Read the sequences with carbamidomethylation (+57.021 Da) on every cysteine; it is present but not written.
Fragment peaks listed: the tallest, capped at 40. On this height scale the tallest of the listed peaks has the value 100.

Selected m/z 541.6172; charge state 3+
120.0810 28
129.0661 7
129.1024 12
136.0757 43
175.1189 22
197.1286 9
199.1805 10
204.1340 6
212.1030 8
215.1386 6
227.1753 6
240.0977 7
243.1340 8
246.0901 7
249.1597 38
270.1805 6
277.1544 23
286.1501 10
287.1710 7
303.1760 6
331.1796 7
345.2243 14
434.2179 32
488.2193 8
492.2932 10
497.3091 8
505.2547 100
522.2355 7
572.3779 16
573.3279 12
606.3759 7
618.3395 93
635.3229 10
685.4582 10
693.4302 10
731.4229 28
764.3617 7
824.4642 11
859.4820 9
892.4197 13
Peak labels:
136.0757: immonium Y
175.1189: y1
199.1805: internal II-CO
215.1386: internal LE-CO
227.1753: internal II
243.1340: internal LE
246.0901: internal MGG
249.1597: a2
277.1544: b2
286.1501: y2-NH3
303.1760: y2
434.2179: y3
505.2547: y4
522.2355: b5
618.3395: y5
635.3229: b6
731.4229: y6
764.3617: b7
859.4820: y7
892.4197: b8
Proposed sequence: YLMGGLEQIIAMQR, 99%
PTMs: none | Formula: C71H119N19O20S2 | Calculated monoisotopic mass: 1621.8320 Da | Error: -1.4 ppm | Bond coverage: 10 of 13 | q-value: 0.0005 | Source protein: Eukaryotic translation initiation factor 5 (PSYICH_LOCUS3989, A0A9P0G539) | Residues: 317-330 | Organism: Psylliodes chrysocephalus | Order taken from the database: Y1-L2, M3-G5

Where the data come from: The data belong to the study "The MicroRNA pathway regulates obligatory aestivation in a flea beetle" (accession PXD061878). The sample originates from Psylliodes chrysocephalus. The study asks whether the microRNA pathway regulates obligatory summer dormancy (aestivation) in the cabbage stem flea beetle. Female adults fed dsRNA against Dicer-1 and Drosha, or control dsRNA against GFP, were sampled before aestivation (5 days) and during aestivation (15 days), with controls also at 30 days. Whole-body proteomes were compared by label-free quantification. Sample details: material: whole body, adult females (pool of 4). enzyme=trypsin. Mass spectrometer: Q Exactive. Fragmentation method: HCD.